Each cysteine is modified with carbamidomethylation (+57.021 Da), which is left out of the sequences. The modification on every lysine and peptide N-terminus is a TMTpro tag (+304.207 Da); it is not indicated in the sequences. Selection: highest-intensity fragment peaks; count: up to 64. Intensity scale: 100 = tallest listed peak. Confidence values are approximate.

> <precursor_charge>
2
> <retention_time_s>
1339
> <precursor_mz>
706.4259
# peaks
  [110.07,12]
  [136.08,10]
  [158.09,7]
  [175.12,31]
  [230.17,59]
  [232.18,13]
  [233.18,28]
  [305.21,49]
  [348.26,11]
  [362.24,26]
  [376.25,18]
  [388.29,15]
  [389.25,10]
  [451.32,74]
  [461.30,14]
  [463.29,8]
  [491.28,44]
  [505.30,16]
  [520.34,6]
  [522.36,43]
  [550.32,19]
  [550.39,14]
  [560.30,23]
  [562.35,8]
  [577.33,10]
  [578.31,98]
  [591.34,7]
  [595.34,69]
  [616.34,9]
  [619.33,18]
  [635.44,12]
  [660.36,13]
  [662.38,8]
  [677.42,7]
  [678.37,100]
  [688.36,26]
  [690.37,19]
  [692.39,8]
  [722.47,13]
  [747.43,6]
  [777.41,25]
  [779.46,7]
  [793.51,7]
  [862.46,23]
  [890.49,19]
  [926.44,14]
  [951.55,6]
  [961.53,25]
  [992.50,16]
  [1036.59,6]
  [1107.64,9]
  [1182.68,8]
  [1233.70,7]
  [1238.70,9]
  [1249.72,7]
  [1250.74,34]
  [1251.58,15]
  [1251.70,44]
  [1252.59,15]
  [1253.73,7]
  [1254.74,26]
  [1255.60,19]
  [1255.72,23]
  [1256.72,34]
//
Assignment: AENASLAK (secure)
Formula: C49[13C]14H108N12[15N]4O19 | Calculated monoisotopic mass: 1410.8328 Da | Precursor error: +3.2 ppm | Backbone bonds with an ion: 7 of 7 | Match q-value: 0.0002 | From protein: Centrosomal P4.1-associated protein (CPAP, Q9HC77) | Residues: 922-929 | Residues the ladder does not order: none
Matched peaks: 305.21 (whole tag), 348.26 (a1+), 376.25 (b1+), 451.32 (y1+), 505.30 (b2+), 522.36 (y2+), 591.34 (a3+), 635.44 (y3+), 662.38 (a4+), 690.37 (b4+), 722.47 (y4+), 777.41 (b5+), 793.51 (y5+), 890.49 (b6+), 961.53 (b7+), 1036.59 (y7+)

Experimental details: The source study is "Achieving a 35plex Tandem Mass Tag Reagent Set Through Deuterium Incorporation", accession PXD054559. Sample: Homo sapiens. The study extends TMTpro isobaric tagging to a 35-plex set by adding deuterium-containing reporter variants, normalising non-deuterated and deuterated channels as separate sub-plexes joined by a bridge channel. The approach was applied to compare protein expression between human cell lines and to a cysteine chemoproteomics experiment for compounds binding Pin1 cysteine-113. Experimental condition: material: cells. Protein digestion was performed with trypsin. Fragmentation method: HCD.